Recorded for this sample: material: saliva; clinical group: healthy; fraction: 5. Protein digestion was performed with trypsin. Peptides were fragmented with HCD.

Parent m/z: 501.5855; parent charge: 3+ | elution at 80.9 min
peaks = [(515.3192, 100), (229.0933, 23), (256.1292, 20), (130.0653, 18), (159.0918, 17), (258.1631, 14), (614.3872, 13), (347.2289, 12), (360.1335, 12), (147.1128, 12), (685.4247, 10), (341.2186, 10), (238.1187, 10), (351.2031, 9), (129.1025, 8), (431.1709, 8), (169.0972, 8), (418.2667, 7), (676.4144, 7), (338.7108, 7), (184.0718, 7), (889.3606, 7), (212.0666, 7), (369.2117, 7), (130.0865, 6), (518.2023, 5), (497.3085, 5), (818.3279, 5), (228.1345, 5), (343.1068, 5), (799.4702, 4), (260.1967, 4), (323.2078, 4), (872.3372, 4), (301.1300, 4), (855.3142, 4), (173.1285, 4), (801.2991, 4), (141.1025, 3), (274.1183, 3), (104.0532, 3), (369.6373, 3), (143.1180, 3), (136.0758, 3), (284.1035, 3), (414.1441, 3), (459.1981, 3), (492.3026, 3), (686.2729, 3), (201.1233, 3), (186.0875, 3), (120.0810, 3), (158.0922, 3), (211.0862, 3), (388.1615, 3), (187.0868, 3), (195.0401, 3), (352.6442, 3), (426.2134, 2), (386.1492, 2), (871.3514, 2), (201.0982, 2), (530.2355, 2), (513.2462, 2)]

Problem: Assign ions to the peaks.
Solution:
147.1128 y1
260.1967 y2
347.2289 y3
418.2667 y4
515.3192 y5
258.1631 y5++
614.3872 y6
685.4247 y7
799.4702 y8
229.0933 b2
360.1335 b3
431.1709 b4
518.2023 b5
818.3279 b7
889.3606 b8
129.1025 y1-H2O
130.0865 y1-NH3
201.1233 y4-NH3++
497.3085 y5-H2O
212.0666 b2-NH3
343.1068 b3-NH3
414.1441 b4-NH3
686.2729 b6-H2O
801.2991 b7-NH3
871.3514 b8-H2O
872.3372 b8-NH3
201.0982 a2
141.1025 int. PA-CO
158.0922 int. NA-CO
169.0972 int. PA
186.0875 int. NA
238.1187 int. PAS-H2O
256.1292 int. PAS
274.1183 int. SW
301.1300 int. WN
369.2117 int. PASI
388.1615 int. SWN
459.1981 int. ASWN
104.0532 immonium M
159.0918 immonium W

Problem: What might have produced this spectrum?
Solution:
  NNMASWNAVPASIK (almost certain, 99%)